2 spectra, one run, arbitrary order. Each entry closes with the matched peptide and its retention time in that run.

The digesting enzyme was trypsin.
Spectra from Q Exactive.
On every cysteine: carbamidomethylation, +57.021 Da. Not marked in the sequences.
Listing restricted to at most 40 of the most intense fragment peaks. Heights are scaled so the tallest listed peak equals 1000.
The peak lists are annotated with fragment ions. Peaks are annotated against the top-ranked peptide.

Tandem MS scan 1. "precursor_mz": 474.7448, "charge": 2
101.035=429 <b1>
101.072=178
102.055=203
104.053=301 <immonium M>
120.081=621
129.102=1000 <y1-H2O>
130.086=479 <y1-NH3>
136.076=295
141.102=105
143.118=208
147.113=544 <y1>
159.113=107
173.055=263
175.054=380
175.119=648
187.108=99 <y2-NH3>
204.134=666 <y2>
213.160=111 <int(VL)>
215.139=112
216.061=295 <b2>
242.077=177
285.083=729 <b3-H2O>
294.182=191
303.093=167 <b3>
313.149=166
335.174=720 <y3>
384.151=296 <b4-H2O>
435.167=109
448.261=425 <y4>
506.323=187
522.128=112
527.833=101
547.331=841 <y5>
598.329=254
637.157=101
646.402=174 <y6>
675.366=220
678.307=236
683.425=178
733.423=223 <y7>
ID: [Carbamyl]-GDSVVLMGK (0.90)
RT (min): 85.1

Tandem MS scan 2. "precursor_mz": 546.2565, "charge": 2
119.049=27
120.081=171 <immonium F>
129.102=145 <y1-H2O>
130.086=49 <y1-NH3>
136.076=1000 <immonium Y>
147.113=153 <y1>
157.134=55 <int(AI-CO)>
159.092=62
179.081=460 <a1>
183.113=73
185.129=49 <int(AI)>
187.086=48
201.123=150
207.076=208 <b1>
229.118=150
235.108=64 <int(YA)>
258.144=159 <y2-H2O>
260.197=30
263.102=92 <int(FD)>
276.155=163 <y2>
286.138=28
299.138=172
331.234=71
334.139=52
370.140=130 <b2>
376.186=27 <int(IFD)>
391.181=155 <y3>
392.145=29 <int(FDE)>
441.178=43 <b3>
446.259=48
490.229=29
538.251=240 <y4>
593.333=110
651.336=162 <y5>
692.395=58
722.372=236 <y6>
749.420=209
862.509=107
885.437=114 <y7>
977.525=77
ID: [Carbamyl]-YYAIFDEK (0.90)
RT (min): 154.2